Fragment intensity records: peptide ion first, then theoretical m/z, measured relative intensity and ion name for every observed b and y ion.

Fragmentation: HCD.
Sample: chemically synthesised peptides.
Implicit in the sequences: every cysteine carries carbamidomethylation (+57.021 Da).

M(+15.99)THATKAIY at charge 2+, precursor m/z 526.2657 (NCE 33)
182.081: 911 <y1>
249.090: 210 <b2>
295.165: 491 <y2>
343.668: 158 <b6(2+)>
379.187: 683 <b7(2+)>
386.149: 210 <b3>
402.224: 719 <y7(2+)>
435.729: 683 <b8(2+)>
452.748: 140 <y8(2+)>
457.186: 280 <b4>
558.234: 228 <b5>
595.345: 123 <y5>
666.382: 263 <y6>
686.329: 491 <b6>
757.366: 999 <b7>
803.441: 228 <y7>
870.450: 210 <b8>

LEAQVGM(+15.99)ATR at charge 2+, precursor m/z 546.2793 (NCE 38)
175.119: 140 <y1>
243.134: 999 <b2>
276.134: 20 <y5(2+)>
276.167: 70 <y2>
314.171: 160 <b3>
325.668: 10 <y6(2+)>
347.204: 130 <y3>
442.230: 50 <b4>
494.239: 40 <y4>
551.261: 559 <y5>
650.329: 370 <y6>
778.388: 100 <y7>
849.425: 200 <y8>
978.467: 40 <y9>

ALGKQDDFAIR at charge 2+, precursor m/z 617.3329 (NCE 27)
175.119: 130 <y1>
185.128: 110 <b2>
242.150: 30 <b3>
288.203: 30 <y2>
359.240: 40 <y3>
370.245: 70 <b4>
432.714: 20 <y7(2+)>
496.762: 220 <y8(2+)>
498.303: 100 <b5>
506.309: 270 <y4>
525.272: 999 <y9(2+)>
581.814: 290 <y10(2+)>
613.330: 70 <b6>
621.336: 170 <y5>
728.357: 120 <b7>
736.362: 320 <y6>
864.421: 759 <y7>
875.426: 20 <b8>
946.463: 20 <b9>
992.516: 50 <y8>
1049.537: 320 <y9>
1059.547: 40 <b10>

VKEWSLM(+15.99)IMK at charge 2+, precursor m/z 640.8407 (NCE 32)
147.113: 422 <y1>
228.171: 494 <b2>
278.153: 216 <y2>
357.213: 412 <b3>
391.237: 134 <y3>
445.726: 41 <b7(2+)>
538.273: 165 <y4>
543.293: 41 <b4>
567.788: 31 <b9(2+)>
591.307: 690 <y9(2+)>
651.357: 124 <y5>
738.389: 319 <y6>
743.409: 31 <b6>
890.444: 72 <b7>
924.468: 566 <y7>
1003.528: 51 <b8>
1053.511: 999 <y8>
1181.606: 41 <y9>